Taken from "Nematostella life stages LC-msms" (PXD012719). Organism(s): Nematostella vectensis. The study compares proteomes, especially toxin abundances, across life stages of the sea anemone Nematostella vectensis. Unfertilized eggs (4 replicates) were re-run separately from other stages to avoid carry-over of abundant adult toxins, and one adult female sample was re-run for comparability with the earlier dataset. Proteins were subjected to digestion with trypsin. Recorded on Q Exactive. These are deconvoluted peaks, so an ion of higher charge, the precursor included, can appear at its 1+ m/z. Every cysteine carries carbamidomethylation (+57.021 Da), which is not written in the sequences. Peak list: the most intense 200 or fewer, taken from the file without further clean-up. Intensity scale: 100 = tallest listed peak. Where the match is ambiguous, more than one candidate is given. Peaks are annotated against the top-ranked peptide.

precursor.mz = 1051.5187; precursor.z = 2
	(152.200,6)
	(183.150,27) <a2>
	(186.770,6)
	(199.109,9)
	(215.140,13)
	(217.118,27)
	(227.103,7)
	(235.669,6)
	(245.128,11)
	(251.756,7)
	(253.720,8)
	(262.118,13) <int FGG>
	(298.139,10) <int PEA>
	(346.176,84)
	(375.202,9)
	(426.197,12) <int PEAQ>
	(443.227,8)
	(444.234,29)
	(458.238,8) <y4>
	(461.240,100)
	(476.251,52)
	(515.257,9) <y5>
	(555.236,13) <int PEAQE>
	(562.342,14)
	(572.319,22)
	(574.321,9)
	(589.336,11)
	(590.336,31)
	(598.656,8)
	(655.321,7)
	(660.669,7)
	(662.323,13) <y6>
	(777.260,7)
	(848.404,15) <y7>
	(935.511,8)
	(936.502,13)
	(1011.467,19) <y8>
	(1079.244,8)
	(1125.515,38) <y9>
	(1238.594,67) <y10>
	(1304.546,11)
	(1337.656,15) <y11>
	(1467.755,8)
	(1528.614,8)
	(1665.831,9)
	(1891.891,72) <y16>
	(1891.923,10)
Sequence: PIPEAQEVLNYWFGGPER (very high, 99%)
Monoisotopic mass: 2101.0269 Da
Precursor error: -1.9 ppm
Bonds covered: 9 of 17
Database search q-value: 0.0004
Species: Nematostella vectensis
Observed mass: 2101.023 Da